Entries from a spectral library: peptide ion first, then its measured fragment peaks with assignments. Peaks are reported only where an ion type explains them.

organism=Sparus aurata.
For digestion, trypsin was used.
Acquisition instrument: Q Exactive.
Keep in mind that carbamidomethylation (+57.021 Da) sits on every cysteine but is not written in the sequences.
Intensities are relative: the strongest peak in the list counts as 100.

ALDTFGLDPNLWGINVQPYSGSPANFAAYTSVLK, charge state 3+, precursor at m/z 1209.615
```text
260.197 <16> = y2
261.123 <21> = int PY
285.155 <18> = int GIN
300.154 <10> = b3
306.144 <7> = int TFG
325.187 <14> = int PNL
342.176 <10> = int NVQ
348.155 <16> = int PYS
384.224 <17> = int GINV
401.202 <16> = b4
440.213 <8> = int LDPN
446.297 <8> = y4
492.209 <14> = int PYSGS
511.266 <8> = int PNLW
547.345 <20> = y5
548.272 <13> = b5
587.282 <11> = b6-18
641.343 <10> = y12^2+
681.369 <18> = int PNLWGI
700.367 <9> = b7-18
710.408 <22> = y6
718.378 <16> = b7
781.443 <24> = y7
833.401 <24> = b8
852.486 <32> = y8
886.950 <32> = y17^2+
999.552 <12> = y9
1044.502 <9> = b10
1113.589 <17> = y10
1139.564 <9> = b11-18
1157.581 <17> = b11
1281.684 <83> = y12
1326.649 <12> = b12-17
1343.665 <15> = b12
1368.714 <13> = y13
1425.732 <31> = y14
1512.769 <25> = y15
1513.772 <33> = b14
1675.835 <7> = y16
1772.887 <100> = y17
1883.907 <11> = y18-17
1900.932 <8> = y18
```
Estimated confidence: firm